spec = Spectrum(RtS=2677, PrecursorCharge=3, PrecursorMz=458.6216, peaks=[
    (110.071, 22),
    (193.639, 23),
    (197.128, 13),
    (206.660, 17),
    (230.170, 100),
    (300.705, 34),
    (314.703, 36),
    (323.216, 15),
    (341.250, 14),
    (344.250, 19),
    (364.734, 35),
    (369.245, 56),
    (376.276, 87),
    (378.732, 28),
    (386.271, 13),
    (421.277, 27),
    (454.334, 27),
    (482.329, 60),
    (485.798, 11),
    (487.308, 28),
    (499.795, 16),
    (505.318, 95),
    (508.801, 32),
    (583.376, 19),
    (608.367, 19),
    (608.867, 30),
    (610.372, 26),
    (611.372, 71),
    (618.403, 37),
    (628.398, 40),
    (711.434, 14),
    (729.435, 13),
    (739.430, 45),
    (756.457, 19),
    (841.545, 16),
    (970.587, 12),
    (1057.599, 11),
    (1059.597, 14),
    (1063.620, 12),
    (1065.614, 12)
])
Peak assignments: intact tag = 230.170 | y2+ = 505.318 | y1+ = 376.276 | b3-NH3+ = 611.372 | b2-NH3+ = 482.329 | b4-NH3+ = 739.430 | b3+ = 628.398 | y3+ = 618.403 | b3++ = 314.703 | b4++ = 378.732 | y2-H2O+ = 487.308 | b1++ = 193.639 | b4+ = 756.457 | b6++ = 499.795 | b1+ = 386.271 | y4-NH3+ = 729.435
Possible identities:
  (+229.16)-RLEQLEK(+229.16), firm, 99%
PTMs: a TMT 6/10/11-plex tag on the N-terminus and a TMT 6/10/11-plex tag on K7
Theoretical neutral mass: 1372.8444 Da
Precursor error: -1.0 ppm
Share of listed intensity explained: 58%
Protein: Girdin (Ccdc88a, Q5SNZ0)

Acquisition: Organism: Mus musculus. Sample details: strain: C57BL/6J background; material: hippocampus; time: postnatal day 20; extract: total proteome (phospho-enrichment flow-through), high-pH reversed-phase fraction; tmt mix: 5 control and 5 Ndr1/2 double knockout hippocampi; fraction: high-pH fraction 4. Digestion: trypsin. Setup: Orbitrap Eclipse, HCD.